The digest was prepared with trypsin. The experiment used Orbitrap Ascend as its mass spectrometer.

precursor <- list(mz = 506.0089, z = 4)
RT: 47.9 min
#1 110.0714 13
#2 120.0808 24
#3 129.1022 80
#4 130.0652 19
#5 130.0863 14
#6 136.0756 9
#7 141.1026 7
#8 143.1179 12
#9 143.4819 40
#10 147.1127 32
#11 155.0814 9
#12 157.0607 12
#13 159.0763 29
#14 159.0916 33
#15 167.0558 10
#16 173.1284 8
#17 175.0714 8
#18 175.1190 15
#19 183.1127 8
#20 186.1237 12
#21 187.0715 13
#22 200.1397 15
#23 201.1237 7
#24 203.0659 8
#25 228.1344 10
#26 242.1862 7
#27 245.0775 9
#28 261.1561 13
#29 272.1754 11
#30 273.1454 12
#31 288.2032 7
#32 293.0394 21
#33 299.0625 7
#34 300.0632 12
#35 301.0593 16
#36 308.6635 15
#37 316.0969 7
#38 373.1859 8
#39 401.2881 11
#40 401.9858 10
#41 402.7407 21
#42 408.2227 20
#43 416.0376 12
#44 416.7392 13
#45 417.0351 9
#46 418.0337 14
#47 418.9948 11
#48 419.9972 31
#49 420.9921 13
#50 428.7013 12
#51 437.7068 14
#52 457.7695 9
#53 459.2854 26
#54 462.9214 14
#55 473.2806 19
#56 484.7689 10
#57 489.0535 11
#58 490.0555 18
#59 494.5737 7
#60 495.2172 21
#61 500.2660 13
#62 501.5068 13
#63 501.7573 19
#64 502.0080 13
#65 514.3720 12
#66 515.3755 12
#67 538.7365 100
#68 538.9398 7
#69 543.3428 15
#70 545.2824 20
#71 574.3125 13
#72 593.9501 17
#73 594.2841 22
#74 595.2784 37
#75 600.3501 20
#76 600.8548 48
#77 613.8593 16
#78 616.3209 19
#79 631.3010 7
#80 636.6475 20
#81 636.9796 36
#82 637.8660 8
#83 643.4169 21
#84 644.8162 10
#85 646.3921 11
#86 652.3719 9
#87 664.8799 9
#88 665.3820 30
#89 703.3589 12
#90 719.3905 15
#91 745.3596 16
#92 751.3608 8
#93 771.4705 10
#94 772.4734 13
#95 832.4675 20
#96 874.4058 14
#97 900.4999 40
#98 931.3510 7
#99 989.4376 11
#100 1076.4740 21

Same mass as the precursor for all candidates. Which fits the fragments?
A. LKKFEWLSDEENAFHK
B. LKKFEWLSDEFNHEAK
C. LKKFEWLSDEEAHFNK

Option: C; peptide: LKKFEWLSDEEAHFNK.

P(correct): 99%
Fragment annotation:
147.1127: y1
261.1561: y2
408.2227: y3
545.2824: y4
273.1454: y4 2+
616.3209: y5
308.6635: y5 2+
745.3596: y6
373.1859: y6 2+
874.4058: y7
437.7068: y7 2+
989.4376: y8
495.2172: y8 2+
1076.4740: y9
538.7365: y9 2+
595.2784: y10 2+
593.9501: y14 3+
636.6475: y15 3+
242.1862: b2
646.3921: b5
832.4675: b6
416.7392: b6 2+
473.2806: b7 2+
574.3125: b9 2+
703.3589: b11 2+
129.1022: y1-H2O
130.0863: y1-NH3
428.7013: y7-H2O 2+
501.5068: precursor-H2O 4+
501.7573: precursor-NH3 4+
110.0714: immonium H
120.0808: immonium F
159.0916: immonium W
502.0080: precursor-NH3 4+ 13C
594.2841: y14 3+ 13C
636.9796: y15 3+ 13C
Likely also present: DASQKDVQELLLR, 3+, precursor 505.61. Ions: y1 175.1190, b2 187.0715, y2 288.2032, y3 401.2881, y4 514.3720, y5 643.4169, y6 771.4705